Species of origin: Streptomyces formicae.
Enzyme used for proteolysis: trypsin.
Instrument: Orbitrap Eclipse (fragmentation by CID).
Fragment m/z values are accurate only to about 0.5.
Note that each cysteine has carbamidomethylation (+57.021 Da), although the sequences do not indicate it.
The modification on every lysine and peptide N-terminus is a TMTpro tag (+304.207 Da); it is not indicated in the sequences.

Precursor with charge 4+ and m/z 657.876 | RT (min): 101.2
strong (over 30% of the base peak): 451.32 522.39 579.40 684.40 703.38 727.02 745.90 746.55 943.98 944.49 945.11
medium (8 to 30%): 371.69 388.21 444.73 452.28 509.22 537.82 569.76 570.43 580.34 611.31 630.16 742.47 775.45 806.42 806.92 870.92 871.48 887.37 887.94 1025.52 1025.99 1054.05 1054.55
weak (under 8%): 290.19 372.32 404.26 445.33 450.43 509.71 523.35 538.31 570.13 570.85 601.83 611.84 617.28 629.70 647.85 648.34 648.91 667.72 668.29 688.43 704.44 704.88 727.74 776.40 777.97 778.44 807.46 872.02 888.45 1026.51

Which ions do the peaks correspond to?
m/z 451.32: y1
m/z 522.39: y2
m/z 579.40: y3
m/z 290.19: y3(2+)
m/z 742.47: y4
m/z 371.69: y4(2+)
m/z 569.76: y7(2+)
m/z 647.85: y8(2+)
m/z 777.97: y10(2+)
m/z 806.42: y11(2+)
m/z 870.92: y12(2+)
m/z 404.26: b1
m/z 775.45: b5
m/z 611.31: b9(2+)
m/z 745.90: b11(2+)
m/z 887.94: b13(2+)
m/z 944.49: b14(2+)
m/z 1025.52: b15(2+)
m/z 1054.55: b16(2+)
m/z 452.28: y1 M+1
m/z 523.35: y2 M+1
m/z 580.34: y3 M+1
m/z 776.40: b5 M+1

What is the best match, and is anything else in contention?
{"VAGQDLEGFLRPWLYGAK": "almost certain, 99%"}

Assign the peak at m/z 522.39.
m/z: 522.39 | Ion: y2 | Description: the last 2 residues (AK), charge 1+

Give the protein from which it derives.
Aminopeptidase N (KY5_1178, A0A291Q3X4), residues 459 to 476.

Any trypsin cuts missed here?
Zero missed sites.

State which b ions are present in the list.
b1, b5, b9, b11, b13, b14, b15 and b16.